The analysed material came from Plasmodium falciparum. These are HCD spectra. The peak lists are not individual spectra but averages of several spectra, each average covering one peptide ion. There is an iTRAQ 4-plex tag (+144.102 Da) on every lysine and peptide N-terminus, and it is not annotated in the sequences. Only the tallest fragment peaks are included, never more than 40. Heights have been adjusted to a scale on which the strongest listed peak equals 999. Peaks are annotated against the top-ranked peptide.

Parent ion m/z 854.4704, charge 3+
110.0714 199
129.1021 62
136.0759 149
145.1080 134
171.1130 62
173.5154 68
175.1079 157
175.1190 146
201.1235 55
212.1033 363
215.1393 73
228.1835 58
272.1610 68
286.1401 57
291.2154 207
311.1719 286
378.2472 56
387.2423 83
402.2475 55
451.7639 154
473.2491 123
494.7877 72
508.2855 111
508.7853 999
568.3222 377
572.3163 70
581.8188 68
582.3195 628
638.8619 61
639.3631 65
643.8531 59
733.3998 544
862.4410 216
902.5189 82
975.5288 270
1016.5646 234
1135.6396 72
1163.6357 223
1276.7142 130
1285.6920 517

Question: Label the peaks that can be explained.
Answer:
175.1190,y1
402.2475,y4
733.3998,y7
862.4410,y8
975.5288,y9
1285.6920,y12
387.2423,b4++
902.5189,b5
451.7639,b5++
1016.5646,b6
508.7853,b6++
1163.6357,b7
582.3195,b7++
1276.7142,b8
638.8619,b8++
1135.6396,a7
171.1130,internal-GI
212.1033,internal-PN
311.1719,internal-PNV
145.1080,whole tag
639.3631,b8++ 13C

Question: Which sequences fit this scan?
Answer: KVQEENFIPNVIEPSFGIGR, 99%

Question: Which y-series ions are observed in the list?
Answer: y1, y4, y7, y8, y9 and y12.